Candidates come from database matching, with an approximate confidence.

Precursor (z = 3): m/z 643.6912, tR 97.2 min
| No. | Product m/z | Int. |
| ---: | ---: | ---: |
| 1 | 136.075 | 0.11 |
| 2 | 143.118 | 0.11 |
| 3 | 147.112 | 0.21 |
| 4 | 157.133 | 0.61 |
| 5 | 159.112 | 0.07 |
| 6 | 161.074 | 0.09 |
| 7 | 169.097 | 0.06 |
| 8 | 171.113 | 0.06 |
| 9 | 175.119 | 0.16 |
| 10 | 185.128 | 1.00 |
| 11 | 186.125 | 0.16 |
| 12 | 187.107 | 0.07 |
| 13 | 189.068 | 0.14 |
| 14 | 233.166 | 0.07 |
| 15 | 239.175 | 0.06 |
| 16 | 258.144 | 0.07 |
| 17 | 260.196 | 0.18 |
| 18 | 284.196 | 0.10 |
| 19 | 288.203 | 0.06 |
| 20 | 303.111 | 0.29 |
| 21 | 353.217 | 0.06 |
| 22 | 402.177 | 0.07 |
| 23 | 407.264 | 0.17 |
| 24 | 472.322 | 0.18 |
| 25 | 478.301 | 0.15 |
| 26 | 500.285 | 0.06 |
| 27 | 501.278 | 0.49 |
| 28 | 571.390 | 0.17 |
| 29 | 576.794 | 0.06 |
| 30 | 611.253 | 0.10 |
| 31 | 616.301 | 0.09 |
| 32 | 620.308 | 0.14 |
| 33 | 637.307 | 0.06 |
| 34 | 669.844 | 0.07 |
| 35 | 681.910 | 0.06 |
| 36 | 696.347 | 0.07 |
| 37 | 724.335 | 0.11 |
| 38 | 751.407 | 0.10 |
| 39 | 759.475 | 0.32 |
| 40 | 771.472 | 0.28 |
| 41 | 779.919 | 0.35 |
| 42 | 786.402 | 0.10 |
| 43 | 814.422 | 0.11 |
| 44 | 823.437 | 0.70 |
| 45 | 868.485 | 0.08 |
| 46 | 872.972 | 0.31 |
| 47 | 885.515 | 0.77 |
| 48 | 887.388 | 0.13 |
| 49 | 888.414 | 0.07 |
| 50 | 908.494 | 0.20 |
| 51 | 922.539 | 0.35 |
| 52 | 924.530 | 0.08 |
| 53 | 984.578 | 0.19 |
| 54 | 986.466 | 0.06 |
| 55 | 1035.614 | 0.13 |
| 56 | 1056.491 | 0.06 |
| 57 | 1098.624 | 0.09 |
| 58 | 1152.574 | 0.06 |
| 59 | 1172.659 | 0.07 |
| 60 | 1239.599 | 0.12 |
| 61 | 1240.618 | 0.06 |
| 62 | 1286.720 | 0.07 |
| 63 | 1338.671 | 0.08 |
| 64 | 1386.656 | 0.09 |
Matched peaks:
* 147.112 = y1 +K
* 260.196 = y2 +I
* 407.264 = y3 +F
* 478.301 = y4 +A
* 759.475 = y7 +PAL
* 922.539 = y8 +Y
* 1035.614 = y9 +I
* 1286.720 = y12 +GGH
* 751.407 = y15++ +GGT
* 779.919 = y16++ +G
* 823.437 = y17++ +S
* 872.972 = y18++ +V
* 908.494 = y19++ +A
* 185.128 = b2 +IA
* 284.196 = b3 +V
* 1338.671 = b15
* 669.844 = b15++
* 814.422 = y17-H2O++
* 353.217 = b4-H2O
* 1152.574 = b13-H2O
* 576.794 = b13-H2O++
* 157.133 = a2
* 143.118 = int. AV-CO
* 159.112 = int. VS-CO
* 169.097 = int. PA
* 171.113 = int. AV
* 187.107 = int. VS
* 258.144 = int. AVS
* 500.285 = int. PALAF
* 136.075 = imm Y
Shortlist:
#1 IAVSGGGTGGHIYPALAFIK (confidence 99%)
Error: -0.1 ppm
Protein match: UDP-N-acetylglucosamine--N-acetylmuramyl-(pentapeptide) pyrophosphoryl-undecaprenol N-acetylglucosamine transferase (murG, A0ABM5LW61)
Measured neutral mass: 1928.052 Da
Stretches of unproven order: G6-T8, G9-H11, P14-A15
Apparently also in the isolation window: GMNVNEAVALIR, 2+, precursor 643.85. Ions: y1 175.119, b2 189.068, y2 288.203, b3 303.111, b4 402.177, y4 472.322, y5 571.390, y7 771.472, y8 885.515, y9 984.578, y10 1098.624

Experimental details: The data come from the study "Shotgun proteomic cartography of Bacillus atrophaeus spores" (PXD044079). Species: Bacillus atrophaeus ATCC 9372. Conditions of this sample: strain: ATCC 9372; material: spores; extract: SDS-PAGE single band, trypsin digest. The proteins were cleaved with trypsin. MS instrument: Q Exactive HF.